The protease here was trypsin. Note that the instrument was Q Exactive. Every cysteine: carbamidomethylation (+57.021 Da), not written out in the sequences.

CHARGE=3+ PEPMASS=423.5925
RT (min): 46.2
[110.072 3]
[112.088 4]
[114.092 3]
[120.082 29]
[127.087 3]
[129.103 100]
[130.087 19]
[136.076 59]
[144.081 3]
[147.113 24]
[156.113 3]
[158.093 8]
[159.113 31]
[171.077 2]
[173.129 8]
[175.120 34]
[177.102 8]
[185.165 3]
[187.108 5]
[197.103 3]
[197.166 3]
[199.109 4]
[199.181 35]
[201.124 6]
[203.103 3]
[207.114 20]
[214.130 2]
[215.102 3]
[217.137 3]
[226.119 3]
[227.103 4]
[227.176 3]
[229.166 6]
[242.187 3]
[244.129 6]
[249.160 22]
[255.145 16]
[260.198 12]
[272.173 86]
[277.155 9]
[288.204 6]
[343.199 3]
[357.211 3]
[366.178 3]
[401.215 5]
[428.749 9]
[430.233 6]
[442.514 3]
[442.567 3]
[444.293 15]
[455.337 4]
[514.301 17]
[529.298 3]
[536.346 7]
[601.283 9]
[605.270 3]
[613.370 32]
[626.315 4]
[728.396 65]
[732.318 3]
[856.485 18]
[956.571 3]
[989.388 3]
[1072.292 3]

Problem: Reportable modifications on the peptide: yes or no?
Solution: No.

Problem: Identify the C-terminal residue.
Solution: Residue: arginine (R).

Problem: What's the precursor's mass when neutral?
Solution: 1267.756 Da, the result of (m/z minus 1.00728) times 3.

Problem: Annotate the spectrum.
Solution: y2 (272.173), y6 (728.396), a2 (199.181), y1 (175.120), y5 (613.370), y7 (856.485), y4 (514.301), y2-NH3 (255.145), y7++ (428.749), y1-NH3 (158.093), internal SVKD (430.233), y3 (401.215), immonium R-NH3 (112.088), internal VKD (343.199), b2 (227.176)

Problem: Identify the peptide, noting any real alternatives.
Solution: IISVKDVIEPR
Confidence: 99%